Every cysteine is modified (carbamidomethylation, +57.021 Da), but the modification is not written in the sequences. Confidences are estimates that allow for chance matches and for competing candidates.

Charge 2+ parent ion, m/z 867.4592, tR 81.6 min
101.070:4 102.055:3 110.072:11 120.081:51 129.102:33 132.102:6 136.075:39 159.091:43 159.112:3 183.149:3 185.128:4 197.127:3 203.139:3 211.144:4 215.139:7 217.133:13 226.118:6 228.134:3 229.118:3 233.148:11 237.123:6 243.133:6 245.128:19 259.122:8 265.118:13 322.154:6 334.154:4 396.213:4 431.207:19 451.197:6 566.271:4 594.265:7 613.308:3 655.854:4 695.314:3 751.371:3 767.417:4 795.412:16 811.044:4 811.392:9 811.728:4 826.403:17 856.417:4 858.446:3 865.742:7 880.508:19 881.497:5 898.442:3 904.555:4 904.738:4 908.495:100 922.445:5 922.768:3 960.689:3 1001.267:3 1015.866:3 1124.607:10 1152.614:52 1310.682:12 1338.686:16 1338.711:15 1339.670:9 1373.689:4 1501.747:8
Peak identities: 132.10: y1 +L, 233.15: y2 +T, 396.21: y3 +Y, 826.40: y6 +PFW, 795.41: b6, 908.50: b7 +L, 1152.61: b9 +PF, 1338.71: b10 +W, 1501.75: b11 +Y, 751.37: b11++, 215.14: y2-H2O, 767.42: a6, 858.45: prec-H2O++, 183.15: int. LP-CO, 211.14: int. LP, 217.13: int. PF-CO, 237.12: int. YT-CO, 245.13: int. PF, 265.12: int. YT, 334.15: int. FW, 431.21: int. PFW, 451.20: int. WYT, 594.27: int. PFWY, 695.31: int. PFWYT, 101.07: imm Q, 120.08: imm F, 136.08: imm Y, 159.09: imm W
Putative peptide: FQRYSLLPFWYTL (99%)
Molecular formula: C88H120N18O19; Theoretical neutral mass: 1732.8977 Da; Precursor mass error: +3.5 ppm; Backbone bonds with an ion: 6 of 12; Protein match: Neutral alpha-glucosidase AB (Ganab, Q8BHN3); Protein positions: 702-714; Taxon: Mus musculus; Measured neutral mass: 1732.904 Da; Residues the ladder does not order: F1-L6, P8-F9

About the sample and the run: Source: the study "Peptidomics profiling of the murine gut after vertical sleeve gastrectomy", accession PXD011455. Sample: Mus musculus. Conditions of this sample: extract: 80% acetonitrile supernatant, HLB solid phase extraction, reduced and alkylated peptides. Digestion enzyme: none used. The measurements were made on Q Exactive.